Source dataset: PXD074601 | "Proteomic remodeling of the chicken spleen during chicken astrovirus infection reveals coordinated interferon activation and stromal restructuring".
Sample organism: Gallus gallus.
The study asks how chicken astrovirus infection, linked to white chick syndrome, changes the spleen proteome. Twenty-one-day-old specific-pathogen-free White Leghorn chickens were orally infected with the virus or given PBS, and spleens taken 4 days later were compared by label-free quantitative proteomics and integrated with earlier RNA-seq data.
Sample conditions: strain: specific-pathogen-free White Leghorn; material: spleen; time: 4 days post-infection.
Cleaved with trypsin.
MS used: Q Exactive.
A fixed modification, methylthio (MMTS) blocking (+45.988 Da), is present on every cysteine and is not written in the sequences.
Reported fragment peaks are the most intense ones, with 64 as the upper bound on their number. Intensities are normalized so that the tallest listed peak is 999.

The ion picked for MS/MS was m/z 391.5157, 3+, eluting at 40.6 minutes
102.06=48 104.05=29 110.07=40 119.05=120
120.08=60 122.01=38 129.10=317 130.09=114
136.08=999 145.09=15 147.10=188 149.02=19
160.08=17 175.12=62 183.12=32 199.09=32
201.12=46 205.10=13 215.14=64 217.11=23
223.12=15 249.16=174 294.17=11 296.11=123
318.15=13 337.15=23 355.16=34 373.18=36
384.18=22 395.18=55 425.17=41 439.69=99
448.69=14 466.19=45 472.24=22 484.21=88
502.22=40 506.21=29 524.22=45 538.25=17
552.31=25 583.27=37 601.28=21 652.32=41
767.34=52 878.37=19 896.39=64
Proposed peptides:
- YIEDKEVCK, probability 0.99
PTMs: only the fixed ones
Matched intensity: 64%
Source protein: Albumin (ALB, P19121)
Residues: 337-345
Protein's organism: Gallus gallus
Precursor neutral mass: 1171.525 Da
Stretches of unproven order: Y1-I2, C8-K9
What each peak is:
m/z 129.10: y(1)-H2O
m/z 130.09: y(1)-NH3
m/z 136.08: Imm-Y
m/z 249.16: a(2)
m/z 296.11: y(2)
m/z 318.15: y(5)-NH3^2
m/z 384.18: y(6)^2
m/z 395.18: y(3)
m/z 439.69: y(7)-H2O^2
m/z 448.69: y(7)^2
m/z 472.24: internal DKEV
m/z 502.22: internal EDKE
m/z 506.21: y(4)-H2O
m/z 524.22: y(4)
m/z 652.32: y(5)
m/z 767.34: y(6)
m/z 878.37: y(7)-H2O
m/z 896.39: y(7)